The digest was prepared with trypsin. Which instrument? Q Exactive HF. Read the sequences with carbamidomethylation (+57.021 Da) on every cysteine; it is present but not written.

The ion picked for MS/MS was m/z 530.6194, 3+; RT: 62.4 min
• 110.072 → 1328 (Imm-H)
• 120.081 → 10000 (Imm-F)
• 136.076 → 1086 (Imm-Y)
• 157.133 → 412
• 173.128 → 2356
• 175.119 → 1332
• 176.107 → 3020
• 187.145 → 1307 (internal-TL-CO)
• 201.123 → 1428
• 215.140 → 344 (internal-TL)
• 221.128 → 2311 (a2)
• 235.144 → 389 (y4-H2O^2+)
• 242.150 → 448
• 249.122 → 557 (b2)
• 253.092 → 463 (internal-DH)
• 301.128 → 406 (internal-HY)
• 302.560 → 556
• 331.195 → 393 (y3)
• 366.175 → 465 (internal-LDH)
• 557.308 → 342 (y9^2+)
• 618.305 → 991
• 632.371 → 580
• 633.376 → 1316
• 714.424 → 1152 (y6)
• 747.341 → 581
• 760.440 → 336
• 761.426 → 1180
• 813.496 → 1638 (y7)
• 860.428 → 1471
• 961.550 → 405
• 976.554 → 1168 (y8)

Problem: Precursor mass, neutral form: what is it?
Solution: 1588.836 Da, obtained as 3 × (m/z − 1.00728).

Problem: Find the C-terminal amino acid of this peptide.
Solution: K (lysine).

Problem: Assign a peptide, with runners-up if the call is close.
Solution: {"FTLDHYVNLRPSK": "99%"}

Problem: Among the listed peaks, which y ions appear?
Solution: y3, y6, y7, y8 and y9.